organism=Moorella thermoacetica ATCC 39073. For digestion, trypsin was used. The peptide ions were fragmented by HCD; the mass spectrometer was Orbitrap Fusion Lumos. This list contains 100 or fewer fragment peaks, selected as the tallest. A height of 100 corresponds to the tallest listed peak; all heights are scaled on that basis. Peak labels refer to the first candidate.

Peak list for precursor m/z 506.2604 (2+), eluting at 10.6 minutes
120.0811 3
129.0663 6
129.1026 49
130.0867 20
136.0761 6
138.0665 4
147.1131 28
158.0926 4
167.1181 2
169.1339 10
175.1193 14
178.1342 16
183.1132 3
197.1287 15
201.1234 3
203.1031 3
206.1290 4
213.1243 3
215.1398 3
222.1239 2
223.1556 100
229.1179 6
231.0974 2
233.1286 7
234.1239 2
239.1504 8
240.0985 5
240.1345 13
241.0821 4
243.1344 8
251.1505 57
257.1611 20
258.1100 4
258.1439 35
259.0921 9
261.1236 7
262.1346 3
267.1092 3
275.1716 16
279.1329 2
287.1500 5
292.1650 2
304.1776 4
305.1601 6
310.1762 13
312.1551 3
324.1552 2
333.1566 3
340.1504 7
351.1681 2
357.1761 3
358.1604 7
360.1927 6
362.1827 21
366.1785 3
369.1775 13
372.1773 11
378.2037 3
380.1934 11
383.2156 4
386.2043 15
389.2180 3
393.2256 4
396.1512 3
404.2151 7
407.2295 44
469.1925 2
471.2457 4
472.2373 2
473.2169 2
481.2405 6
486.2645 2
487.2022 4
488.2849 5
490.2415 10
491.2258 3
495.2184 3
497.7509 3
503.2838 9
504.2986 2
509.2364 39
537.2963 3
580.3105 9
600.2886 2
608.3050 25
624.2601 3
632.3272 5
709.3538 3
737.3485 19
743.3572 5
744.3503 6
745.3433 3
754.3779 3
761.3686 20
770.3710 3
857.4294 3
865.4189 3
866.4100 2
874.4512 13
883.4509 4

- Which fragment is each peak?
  {"129.10": "y1-H2O+", "130.09": "y1-NH3+", "147.11": "y1+", "201.12": "EV-CO internal", "215.14": "IE-CO internal", "223.16": "a2+", "229.12": "EV internal", "231.10": "EE-CO internal", "240.10": "EQ-H2O internal", "241.08": "EE-H2O internal", "243.13": "IE internal", "251.15": "b2+", "257.16": "y2-H2O+", "258.11": "EQ internal", "258.14": "y2-NH3+", "259.09": "EE internal", "275.17": "y2+", "340.15": "EEV-H2O internal", "357.18": "VEQ internal", "358.16": "EEV internal", "362.18": "b3-H2O+", "369.18": "b6++", "372.18": "IEE internal", "380.19": "b3+", "386.20": "y3-H2O+", "404.22": "y3+", "471.25": "IEEV internal", "481.24": "a4+", "487.20": "EEVE internal", "491.23": "b4-H2O+", "497.75": "precursor-NH3++", "503.28": "y4+", "509.24": "b4+", "580.31": "a5+", "608.31": "b5+", "632.33": "y5+", "709.35": "a6+", "737.35": "b6+", "743.36": "y6-H2O+", "761.37": "y6+", "857.43": "y7-NH3+", "874.45": "y7+"}

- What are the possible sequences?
  HIEEVEQK, secure

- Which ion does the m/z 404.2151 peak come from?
  It is y3+ at m/z 404.2151: the last 3 residues (EQK), charge 1+.

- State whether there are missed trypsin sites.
  No, none.

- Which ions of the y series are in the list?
  y1, y2, y3, y4, y5, y6 and y7.